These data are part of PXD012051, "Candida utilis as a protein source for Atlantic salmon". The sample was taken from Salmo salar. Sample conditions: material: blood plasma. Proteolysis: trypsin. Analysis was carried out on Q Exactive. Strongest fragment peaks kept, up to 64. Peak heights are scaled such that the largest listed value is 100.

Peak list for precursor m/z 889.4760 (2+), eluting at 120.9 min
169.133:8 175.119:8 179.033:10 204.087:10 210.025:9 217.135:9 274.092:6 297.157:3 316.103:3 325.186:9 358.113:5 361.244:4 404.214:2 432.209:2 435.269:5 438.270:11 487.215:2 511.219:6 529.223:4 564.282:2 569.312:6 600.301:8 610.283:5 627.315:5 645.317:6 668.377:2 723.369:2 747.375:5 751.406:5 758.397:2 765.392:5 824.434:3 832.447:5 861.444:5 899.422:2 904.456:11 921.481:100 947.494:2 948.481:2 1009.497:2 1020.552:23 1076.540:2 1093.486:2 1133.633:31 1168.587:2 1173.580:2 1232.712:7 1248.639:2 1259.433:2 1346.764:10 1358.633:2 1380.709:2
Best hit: SSSGLNVLVPPYELFR
Confidence in the match: 0.99
PTMs: none | Molecular formula: C82H128N20O24 | Matched intensity: 61% | Backbone bonds with an ion: 8 of 15 | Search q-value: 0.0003 | Protein: NAD(P)(+)--arginine ADP-ribosyltransferase (LOC106602776, A0A1S3RFN6) | Species: Salmo salar | Measured neutral mass: 1776.937 Da | Residues whose order the peaks leave open: S1-L5, P11-E13, L14-F15
Peak assignments: 175.12 [y1], 404.21 [a5], 432.21 [b5], 435.27 [y3], 487.22 [internal PPYE], 529.22 [b6-NH3], 600.30 [internal PPYEL], 627.32 [b7-H2O], 645.32 [b7], 747.38 [internal PPYELF], 758.40 [b8], 824.43 [y6], 904.46 [y7-NH3], 921.48 [y7], 1020.55 [y8], 1133.63 [y9], 1232.71 [y10], 1346.76 [y11]